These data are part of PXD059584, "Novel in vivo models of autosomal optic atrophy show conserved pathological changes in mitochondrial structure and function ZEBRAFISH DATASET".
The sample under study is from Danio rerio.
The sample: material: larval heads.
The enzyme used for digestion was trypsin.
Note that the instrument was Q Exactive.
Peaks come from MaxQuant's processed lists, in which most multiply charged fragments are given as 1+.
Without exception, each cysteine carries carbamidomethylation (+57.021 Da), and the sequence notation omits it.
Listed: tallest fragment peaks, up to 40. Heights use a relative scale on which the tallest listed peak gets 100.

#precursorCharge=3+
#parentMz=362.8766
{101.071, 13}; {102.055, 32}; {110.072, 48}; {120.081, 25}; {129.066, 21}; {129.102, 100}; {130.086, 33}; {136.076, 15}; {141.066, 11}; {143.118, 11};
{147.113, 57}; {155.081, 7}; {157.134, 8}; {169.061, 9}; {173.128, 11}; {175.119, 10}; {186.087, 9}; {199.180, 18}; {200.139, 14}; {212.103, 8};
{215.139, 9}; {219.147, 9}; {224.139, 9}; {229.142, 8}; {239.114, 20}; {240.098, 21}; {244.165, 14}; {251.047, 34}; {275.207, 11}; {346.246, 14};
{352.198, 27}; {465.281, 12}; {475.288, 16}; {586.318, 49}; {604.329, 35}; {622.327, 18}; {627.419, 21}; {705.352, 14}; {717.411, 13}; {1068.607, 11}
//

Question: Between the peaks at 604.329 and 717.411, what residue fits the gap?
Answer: Measured gap 113.082 versus residue mass 113.084: a match to leucine or isoleucine (L/I).

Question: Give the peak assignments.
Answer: 101.071 a1, 102.055 immonium E, 129.102 y1-H2O, 130.086 y1-NH3, 147.113 y1, 229.142 y4-H2O^2, 239.114 b2-H2O, 240.098 b2-NH3, 275.207 y2, 346.246 y3, 352.198 b3-H2O, 465.281 b4-H2O, 475.288 y4, 586.318 y5-H2O, 604.329 y5, 717.411 y6

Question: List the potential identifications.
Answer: QQLIEEAKK (very high, 99%)

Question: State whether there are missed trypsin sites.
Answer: Missed cleavages: 1; C-terminal to K8.